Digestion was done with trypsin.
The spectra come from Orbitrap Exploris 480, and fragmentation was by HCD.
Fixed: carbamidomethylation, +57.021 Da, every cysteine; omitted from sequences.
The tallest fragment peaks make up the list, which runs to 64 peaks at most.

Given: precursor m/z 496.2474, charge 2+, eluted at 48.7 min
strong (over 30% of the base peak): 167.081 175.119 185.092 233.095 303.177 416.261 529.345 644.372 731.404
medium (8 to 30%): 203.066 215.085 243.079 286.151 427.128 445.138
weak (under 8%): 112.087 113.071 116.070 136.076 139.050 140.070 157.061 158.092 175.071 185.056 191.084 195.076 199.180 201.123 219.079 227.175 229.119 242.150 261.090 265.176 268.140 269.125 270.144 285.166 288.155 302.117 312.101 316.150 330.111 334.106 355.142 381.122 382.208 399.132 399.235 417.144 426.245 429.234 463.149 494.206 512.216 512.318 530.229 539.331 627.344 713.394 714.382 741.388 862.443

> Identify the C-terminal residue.
Arginine, i.e. R.

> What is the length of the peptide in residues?
Residue count: 8.

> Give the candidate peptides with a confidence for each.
{"EMSDIIQR": "secure, 99%"}

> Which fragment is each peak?
175.119 y1, 303.177 y2, 416.261 y3, 529.345 y4, 265.176 y4^2, 644.372 y5, 731.404 y6, 862.443 y7, 261.090 b2, 463.149 b4, 158.092 y1-17, 285.166 y2-18, 286.151 y2-17, 399.235 y3-17, 512.318 y4-17, 627.344 y5-17, 713.394 y6-18, 714.382 y6-17, 243.079 b2-18, 330.111 b3-18, 445.138 b4-18, 233.095 a2, 175.071 int SD-28, 185.056 int SD-18, 191.084 int MS-28, 199.180 int II-28, 201.123 int DI-28, 203.066 int SD, 219.079 int MS, 227.175 int II, 229.119 int DI, 242.150 int IQ, 316.150 int SDI, 334.106 int MSD, 429.234 int SDII, 112.087 imm. R-17

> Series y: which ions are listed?
y1, y2, y3, y4, y5, y6 and y7.

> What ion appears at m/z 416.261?
The ion observed at m/z 416.261 is y3. It represents the last 3 residues (IQR), charge 1+.

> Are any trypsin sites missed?
Zero missed sites.

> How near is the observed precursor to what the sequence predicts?
From the calculated m/z, 496.2475, an error of -0.2 ppm follows.